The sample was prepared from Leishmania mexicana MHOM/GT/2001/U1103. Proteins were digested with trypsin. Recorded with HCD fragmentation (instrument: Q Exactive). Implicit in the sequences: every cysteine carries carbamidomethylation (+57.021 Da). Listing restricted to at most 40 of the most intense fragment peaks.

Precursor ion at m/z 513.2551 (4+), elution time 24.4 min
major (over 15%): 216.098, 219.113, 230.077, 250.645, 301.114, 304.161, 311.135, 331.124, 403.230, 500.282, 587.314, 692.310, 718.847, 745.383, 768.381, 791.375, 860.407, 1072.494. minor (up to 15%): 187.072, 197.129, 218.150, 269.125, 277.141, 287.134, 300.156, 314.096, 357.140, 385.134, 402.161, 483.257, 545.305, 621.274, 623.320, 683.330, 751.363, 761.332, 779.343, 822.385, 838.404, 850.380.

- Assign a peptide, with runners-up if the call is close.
  TNDALVAHRPDDSASPVER
Probability: 0.99

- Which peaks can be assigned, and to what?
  {"int(DA)": 187.072, "int(PV)": 197.129, "b2": 216.098, "int(ND)": 230.077, "y4²⁺": 250.645, "y2-NH3": 287.134, "int(DAL)": 300.156, "int(NDA)": 301.114, "y2": 304.161, "b3-NH3": 314.096, "b3": 331.124, "b4-NH3": 385.134, "b4": 402.161, "y3": 403.230, "y4-NH3": 483.257, "y4": 500.282, "y5": 587.314, "y12²⁺": 683.330, "y13²⁺": 718.847, "y7": 745.383, "y14²⁺": 768.381, "y8": 860.407, "y10": 1072.494}

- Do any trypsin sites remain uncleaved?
  It has none.

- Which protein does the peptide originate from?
  Uncharacterized protein (LMXM_08_0860, E9AMG0), residues 11 to 29.

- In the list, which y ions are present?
  y2, y3, y4, y5, y7, y8, y10, y12, y13 and y14.

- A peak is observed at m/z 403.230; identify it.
  mz=403.230; ion=y3; description=the last 3 residues (VER), charge 1+